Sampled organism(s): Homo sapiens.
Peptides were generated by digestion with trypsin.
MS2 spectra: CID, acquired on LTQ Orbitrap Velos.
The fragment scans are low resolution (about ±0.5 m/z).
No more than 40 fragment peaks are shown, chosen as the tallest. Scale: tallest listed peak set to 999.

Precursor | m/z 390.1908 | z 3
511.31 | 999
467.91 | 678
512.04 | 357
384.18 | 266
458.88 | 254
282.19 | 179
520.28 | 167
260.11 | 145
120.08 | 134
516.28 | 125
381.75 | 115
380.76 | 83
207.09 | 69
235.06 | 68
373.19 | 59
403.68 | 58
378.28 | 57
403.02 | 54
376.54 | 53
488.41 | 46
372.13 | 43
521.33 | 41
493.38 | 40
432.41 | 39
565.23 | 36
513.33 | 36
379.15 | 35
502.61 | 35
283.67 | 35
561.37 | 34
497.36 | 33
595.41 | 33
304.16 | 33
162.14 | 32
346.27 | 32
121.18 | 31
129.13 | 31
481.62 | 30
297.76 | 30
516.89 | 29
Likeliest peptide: FSELEMKER [99%]
Modifications: none | Formula: C50H81N13O17S | Error: -7.6 ppm | Backbone bonds with an ion: 4 of 8 | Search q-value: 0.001 | From protein: BCL-6 corepressor (BCOR, Q6W2J9) | Residues: 1023-1031 | Residues whose order the peaks leave open: E3-E5, M6-K7, E8-R9
Peak assignments: 120.08 F immonium, 207.09 a2, 235.06 b2, 282.19 y4++, 304.16 y2, 384.18 prec-H2O+++, 458.88 y7-H2O++, 467.91 y7++, 511.31 y8++